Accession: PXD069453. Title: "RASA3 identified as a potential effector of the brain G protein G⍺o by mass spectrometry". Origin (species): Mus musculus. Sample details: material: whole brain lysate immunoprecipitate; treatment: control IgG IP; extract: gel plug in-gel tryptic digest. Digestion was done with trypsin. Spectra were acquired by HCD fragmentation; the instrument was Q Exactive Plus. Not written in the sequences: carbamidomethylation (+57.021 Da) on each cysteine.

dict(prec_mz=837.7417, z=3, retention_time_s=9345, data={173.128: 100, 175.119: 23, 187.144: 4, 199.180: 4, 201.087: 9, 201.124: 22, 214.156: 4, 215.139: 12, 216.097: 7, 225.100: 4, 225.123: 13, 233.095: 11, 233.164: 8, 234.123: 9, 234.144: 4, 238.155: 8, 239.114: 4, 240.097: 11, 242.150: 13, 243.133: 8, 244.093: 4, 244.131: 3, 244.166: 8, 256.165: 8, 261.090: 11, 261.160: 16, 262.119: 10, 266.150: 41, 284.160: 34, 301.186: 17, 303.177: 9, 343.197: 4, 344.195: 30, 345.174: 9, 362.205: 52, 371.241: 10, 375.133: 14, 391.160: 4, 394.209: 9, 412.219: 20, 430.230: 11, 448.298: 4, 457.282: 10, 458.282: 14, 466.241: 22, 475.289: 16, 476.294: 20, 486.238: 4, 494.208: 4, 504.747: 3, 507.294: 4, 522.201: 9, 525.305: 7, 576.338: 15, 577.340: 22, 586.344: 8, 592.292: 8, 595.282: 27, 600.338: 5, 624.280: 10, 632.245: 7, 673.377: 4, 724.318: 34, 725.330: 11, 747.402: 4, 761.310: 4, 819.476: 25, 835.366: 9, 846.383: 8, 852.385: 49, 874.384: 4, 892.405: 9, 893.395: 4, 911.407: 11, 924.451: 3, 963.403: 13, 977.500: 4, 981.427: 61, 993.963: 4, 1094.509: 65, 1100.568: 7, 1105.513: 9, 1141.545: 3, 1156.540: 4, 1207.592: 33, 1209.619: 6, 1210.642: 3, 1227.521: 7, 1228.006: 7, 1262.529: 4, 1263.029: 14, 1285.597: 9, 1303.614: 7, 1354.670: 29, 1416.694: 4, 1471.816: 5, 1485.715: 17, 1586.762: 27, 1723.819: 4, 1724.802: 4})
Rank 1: (+42.01)-LQQLFNHTM(+15.99)FVLEQEEYQR (more likely than not, 75%); else other (less likely, 25%)
Measured neutral mass: 2510.203 Da
Fragment ions: 1094.51 = y(8) | 981.43 = y(7) | 852.39 = y(6) | 266.15 = b(2)-H2O | 724.32 = y(5) | 284.16 = b(2) | 595.28 = y(4) | 175.12 = y(1) | 466.24 = y(3) | 412.22 = b(3) | 911.41 = y(14)-H2O++ | 394.21 = b(3)-H2O | 303.18 = y(2) | 1105.51 = y(17)-H2O++ | 835.37 = y(6)-NH3 | 256.17 = a(2) | 525.31 = b(4) | 507.29 = b(4)-H2O | 993.96 = y(15)++